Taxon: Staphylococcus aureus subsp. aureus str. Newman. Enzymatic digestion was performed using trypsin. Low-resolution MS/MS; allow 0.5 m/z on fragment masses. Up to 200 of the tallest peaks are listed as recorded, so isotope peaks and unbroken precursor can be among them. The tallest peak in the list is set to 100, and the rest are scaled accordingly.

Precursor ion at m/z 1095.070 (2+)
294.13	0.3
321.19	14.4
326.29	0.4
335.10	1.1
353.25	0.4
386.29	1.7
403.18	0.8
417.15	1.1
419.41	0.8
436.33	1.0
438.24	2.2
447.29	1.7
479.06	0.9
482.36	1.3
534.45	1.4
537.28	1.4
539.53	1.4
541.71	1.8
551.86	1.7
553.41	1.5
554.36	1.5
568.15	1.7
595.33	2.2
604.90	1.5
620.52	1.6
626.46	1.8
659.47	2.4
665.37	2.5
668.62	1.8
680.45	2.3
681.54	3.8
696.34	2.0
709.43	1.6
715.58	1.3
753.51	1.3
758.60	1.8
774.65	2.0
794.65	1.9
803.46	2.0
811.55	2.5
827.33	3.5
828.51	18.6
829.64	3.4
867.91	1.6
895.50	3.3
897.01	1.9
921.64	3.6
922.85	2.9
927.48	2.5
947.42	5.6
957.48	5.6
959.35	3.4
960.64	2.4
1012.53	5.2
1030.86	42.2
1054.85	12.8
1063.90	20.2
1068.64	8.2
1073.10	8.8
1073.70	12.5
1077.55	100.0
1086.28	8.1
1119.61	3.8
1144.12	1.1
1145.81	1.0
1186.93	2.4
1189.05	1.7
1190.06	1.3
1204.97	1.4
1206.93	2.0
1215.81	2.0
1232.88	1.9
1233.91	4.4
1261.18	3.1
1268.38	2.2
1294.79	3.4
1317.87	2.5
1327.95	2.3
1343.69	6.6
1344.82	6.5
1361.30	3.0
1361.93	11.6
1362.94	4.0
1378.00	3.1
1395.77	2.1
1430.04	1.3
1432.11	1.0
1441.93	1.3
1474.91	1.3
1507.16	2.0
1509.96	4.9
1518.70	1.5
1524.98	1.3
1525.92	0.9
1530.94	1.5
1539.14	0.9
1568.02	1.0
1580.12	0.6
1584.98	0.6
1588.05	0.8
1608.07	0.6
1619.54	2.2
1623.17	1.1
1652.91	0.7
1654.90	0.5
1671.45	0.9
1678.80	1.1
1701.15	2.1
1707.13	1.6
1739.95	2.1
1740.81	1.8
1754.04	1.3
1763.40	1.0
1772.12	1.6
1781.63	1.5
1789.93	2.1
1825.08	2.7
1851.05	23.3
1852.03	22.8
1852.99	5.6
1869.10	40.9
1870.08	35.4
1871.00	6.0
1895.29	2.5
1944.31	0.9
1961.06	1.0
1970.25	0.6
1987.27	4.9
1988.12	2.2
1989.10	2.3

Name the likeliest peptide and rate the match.
ER(+10)GITINTSHIEYQTDK(+8)R(+10)
Conf.: confident

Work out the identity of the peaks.
321.19 -> y2, 665.37 -> y5, 680.45 -> b6, 811.55 -> y6-NH3, 828.51 -> y6, 829.64 -> y6 isotope, 895.50 -> b8, 957.48 -> y7, 1030.86 -> y17++, 1086.28 -> parent-H2O++, 1119.61 -> b10, 1294.79 -> y10, 1343.69 -> b12-H2O, 1361.93 -> b12, 1362.94 -> b12 isotope, 1378.00 -> y11-H2O, 1395.77 -> y11, 1509.96 -> y12, 1851.05 -> b16-H2O, 1869.10 -> b16, 1870.08 -> b16 isotope, 1987.27 -> b17-H2O

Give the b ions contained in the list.
b6, b8, b10, b12 and b16.

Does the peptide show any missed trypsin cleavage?
Missed sites: 0.